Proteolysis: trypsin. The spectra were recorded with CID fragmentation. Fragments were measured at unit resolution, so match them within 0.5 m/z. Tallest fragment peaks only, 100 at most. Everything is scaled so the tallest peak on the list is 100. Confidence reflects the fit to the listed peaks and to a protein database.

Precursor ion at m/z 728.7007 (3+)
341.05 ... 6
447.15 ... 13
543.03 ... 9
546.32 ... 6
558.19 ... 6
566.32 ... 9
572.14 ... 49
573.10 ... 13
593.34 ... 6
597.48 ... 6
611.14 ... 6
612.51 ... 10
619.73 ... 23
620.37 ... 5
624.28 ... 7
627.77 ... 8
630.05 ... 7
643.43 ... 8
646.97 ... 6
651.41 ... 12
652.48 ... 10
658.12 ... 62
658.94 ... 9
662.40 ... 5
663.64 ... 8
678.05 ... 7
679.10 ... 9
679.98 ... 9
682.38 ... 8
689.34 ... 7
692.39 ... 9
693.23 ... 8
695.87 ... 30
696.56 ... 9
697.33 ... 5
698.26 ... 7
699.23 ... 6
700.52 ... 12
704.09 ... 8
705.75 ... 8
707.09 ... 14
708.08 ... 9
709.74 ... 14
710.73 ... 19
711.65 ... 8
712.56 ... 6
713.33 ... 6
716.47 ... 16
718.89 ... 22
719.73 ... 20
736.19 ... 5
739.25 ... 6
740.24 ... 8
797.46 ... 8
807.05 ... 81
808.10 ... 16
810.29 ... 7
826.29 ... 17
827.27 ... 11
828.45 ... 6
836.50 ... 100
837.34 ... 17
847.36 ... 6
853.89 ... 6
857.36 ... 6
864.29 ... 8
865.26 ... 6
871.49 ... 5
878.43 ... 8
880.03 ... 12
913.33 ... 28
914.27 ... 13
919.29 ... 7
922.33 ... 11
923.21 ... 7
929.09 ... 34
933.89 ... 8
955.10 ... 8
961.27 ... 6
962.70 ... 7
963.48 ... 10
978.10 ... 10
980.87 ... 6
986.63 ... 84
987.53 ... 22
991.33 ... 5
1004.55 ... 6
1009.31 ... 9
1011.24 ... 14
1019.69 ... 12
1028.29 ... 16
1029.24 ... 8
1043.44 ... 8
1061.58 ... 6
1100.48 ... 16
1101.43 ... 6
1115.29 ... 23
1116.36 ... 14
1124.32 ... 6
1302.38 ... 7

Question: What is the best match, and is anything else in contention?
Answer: VLDTHADSGDLPVSLMKEEK (high, 99%)

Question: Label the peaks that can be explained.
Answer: 566.32 = b5, 658.12 = y18+++, 695.87 = y19+++, 826.29 = b16++, 929.09 = y17++, 955.10 = b18++, 963.48 = y8, 986.63 = y18++, 1019.69 = b19++, 1043.44 = y19++ or y9-NH3

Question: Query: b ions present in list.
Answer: b5, b16, b18 and b19.

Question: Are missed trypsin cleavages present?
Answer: 1, namely after K17.

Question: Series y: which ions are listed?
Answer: y8, y17, y18 and y19.

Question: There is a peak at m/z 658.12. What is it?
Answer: For m/z 658.12, the assignment is y18+++: the last 18 residues (DTHADSGDLPVSLMKEEK), charge 3+.